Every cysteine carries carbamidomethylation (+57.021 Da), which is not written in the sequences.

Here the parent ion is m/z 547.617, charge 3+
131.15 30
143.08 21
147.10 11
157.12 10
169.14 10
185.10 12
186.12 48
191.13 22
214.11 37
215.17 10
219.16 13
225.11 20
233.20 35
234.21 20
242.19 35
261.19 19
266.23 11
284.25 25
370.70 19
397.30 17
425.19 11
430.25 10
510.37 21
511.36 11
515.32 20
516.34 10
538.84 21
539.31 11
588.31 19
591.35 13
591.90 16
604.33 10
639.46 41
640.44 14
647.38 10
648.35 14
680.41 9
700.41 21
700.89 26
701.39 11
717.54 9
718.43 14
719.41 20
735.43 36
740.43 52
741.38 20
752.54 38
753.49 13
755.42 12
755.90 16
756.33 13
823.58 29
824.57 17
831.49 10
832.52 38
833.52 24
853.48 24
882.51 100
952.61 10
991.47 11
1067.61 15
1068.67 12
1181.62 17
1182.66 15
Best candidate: LQSMNDEALELLHK (confidence 99%)
Modified residues: none
Formula: C70H117N19O24S
Explained intensity: 31%
Cleavages seen: 11 of 13
Organism: Nitrosopumilus maritimus
Neutral mass: 1639.829 Da
Order not shown by the fragments: L1-Q2, S3-M4
Ion assignments: 639.46: y5 | 752.54: y6 | 214.11: a2 | 242.19: b2 | 823.58: y7 | 284.25: y2 | 510.37: y4 | 700.41: y12²⁺ | 397.30: y3 | 824.57: y7 M+1 | 1181.62: y10 | 1182.66: y10 M+1 | 1067.61: y9 | 640.44: y5 M+1 | 753.49: y6 M+1 | 591.35: y10²⁺ | 1068.67: y9 M+1 | 266.23: y2-H2O | 147.10: y1 | 952.61: y8

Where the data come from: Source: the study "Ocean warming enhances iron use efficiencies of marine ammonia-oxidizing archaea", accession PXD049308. The sample was prepared from Nitrosopumilus maritimus SCM1. Sample conditions: strain: SCM1; material: whole cells; medium: trace metal clean medium with 1 mM ammonia. Proteolysis was carried out with trypsin. Measurements were performed with Orbitrap Fusion as the instrument. Fragment tolerance: 0.5 m/z.